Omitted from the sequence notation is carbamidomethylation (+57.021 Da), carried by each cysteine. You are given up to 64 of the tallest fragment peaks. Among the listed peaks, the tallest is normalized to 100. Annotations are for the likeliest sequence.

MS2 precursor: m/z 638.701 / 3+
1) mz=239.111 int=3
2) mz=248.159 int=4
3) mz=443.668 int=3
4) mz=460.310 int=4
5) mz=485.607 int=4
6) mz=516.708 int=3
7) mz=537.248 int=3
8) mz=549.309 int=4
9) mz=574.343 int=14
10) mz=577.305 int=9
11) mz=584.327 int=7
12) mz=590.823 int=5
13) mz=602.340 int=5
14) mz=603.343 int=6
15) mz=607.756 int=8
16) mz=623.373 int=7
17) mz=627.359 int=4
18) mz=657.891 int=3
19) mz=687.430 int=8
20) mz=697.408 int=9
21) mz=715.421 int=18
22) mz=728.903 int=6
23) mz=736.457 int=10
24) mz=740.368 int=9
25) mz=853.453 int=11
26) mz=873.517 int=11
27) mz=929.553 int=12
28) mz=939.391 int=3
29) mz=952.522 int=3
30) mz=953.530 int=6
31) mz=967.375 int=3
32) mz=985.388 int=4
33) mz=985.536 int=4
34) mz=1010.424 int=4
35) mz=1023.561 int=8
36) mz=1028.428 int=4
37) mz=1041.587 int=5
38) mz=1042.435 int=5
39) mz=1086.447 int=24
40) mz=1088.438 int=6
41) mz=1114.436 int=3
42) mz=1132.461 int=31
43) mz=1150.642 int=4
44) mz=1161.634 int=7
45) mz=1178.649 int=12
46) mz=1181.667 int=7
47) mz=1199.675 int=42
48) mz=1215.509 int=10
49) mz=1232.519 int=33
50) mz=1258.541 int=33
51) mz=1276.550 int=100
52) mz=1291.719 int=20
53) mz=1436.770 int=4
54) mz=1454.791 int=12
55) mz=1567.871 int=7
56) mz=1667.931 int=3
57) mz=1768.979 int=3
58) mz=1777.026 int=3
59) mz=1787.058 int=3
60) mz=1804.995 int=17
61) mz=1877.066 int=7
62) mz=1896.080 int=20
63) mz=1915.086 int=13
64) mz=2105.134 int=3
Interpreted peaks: 239.111 [b2], 248.159 [y2], 460.310 [y4], 574.343 [a5], 577.305 [PTQHL internal], 584.327 [b5-H2O], 602.340 [b5], 623.373 [y5], 687.430 [a6], 697.408 [b6-H2O], 715.421 [b6], 736.457 [y6], 740.368 [PTQHLY internal], 873.517 [y7], 1023.561 [b9-H2O], 1041.587 [b9], 1150.642 [a10], 1178.649 [b10], 1181.667 [y10-H2O], 1199.675 [y10], 1291.719 [b11], 1436.770 [b12-H2O], 1454.791 [b12], 1567.871 [b13], 1777.026 [y15]
Hits:
- HTLLHIPTQHLYIVTK 99%
Modified residues: none; Theoretical neutral mass: 1913.0887 Da; Intensity explained: 36%; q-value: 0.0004; Source protein: Carboxylesterase 5A (Ces5a, Q6AW46); Taxon: Mus musculus; Order not shown by the fragments: L3-H5, P7-Q9, T15-K16

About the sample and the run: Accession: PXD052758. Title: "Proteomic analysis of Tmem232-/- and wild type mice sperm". Taxon: Mus musculus. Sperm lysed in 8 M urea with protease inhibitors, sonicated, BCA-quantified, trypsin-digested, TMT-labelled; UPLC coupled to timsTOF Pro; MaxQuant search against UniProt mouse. Sample conditions: material: sperm from caudal epididymis; time: 8 weeks old; multiplexed genotypes: Tmem232 knockout and wild type. Protease for the digest: trypsin. The experiment used timsTOF Pro as its mass spectrometer. Fragment m/z values are singly charged equivalents where a charge could be assigned, and as recorded otherwise.